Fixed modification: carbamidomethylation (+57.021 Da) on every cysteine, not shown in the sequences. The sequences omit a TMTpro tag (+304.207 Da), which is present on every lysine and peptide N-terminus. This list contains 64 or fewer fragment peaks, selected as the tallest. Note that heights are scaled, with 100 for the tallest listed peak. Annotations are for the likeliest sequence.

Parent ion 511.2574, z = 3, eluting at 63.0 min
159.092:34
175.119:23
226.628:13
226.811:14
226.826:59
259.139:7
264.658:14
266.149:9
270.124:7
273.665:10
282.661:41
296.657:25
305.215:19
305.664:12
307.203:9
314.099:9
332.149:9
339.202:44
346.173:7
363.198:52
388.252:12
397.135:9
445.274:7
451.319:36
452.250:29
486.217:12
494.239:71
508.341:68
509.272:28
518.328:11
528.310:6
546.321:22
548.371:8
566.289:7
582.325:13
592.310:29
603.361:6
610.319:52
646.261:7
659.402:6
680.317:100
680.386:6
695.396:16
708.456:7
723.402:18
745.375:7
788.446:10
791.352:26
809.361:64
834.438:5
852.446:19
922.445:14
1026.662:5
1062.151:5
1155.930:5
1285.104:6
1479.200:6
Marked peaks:
159.092  imm W
175.119  y1
259.139  y2-NH3
305.215  cleaved tag
332.149  y5-NH3^2
346.173  y3-NH3
363.198  y3
445.274  b2-CH4SO
452.250  b1
494.239  y4
509.272  b2
546.321  b3-CH4SO
582.325  a3
592.310  b3-H2O
610.319  b3
659.402  b4-CH4SO
680.317  y5
723.402  b4
788.446  b5-CH4SO
791.352  y6-H2O
809.361  y6
834.438  b5-H2O
852.446  b5
922.445  y7
Putative peptide: M[Oxidation]GTIEWMSTR
Est. probability: 99%
Modified residues: oxidation on M1 | Formula: C59[13C]7H107N15[15N]2O20S2 | Mass error: +0.6 ppm | Share of listed intensity explained: 56% | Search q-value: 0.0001 | Precursor neutral mass: 1530.750 Da | Stretches of unproven order: S8-T9

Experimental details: Cleaved with trypsin. The instrument was Orbitrap Fusion Lumos.